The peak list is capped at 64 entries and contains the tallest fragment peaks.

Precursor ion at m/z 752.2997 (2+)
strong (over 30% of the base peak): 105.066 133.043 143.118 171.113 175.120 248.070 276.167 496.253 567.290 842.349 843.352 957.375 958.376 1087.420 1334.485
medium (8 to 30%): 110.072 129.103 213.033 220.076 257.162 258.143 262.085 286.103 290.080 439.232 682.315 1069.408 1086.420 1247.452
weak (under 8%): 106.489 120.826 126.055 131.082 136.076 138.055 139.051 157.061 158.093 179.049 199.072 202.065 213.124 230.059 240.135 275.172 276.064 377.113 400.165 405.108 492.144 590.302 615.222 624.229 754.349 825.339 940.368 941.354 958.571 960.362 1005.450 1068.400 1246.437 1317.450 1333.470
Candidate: GLSC[Carbamidomethyl]EDC[Carbamidomethyl]DAGYTR
Probability: 99%
Modifications: carbamidomethylation on C4 and carbamidomethylation on C7; Calculated monoisotopic mass: 1502.5766 Da; Precursor mass error: +5.5 ppm; Share of listed intensity explained: 58%; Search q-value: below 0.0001; Precursor neutral mass: 1502.585 Da; Order not fixed by the main ion series: G1-L2
Peak identities: 175.120 y1, 276.167 y2, 439.232 y3, 496.253 y4, 567.290 y5, 682.315 y6, 842.349 y7, 957.375 y8, 1086.420 y9, 1333.470 y11, 171.113 b2, 258.143 b3, 158.093 y1-NH3, 1068.400 y9-H2O, 240.135 b3-H2O, 400.165 b4-H2O, 143.118 a2, 220.076 int. SC[Carbamidomethyl]-CO, 230.059 int. SC[Carbamidomethyl]-H2O, 248.070 int. SC[Carbamidomethyl], 262.085 int. C[Carbamidomethyl]E-CO, 276.064 int. DC[Carbamidomethyl], 290.080 int. C[Carbamidomethyl]E, 377.113 int. SC[Carbamidomethyl]E, 405.108 int. C[Carbamidomethyl]ED, 492.144 int. SC[Carbamidomethyl]ED, 133.043 Imm-C(cam), 136.076 Imm-Y

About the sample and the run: Proteins were digested with trypsin. Spectra from Q Exactive HF.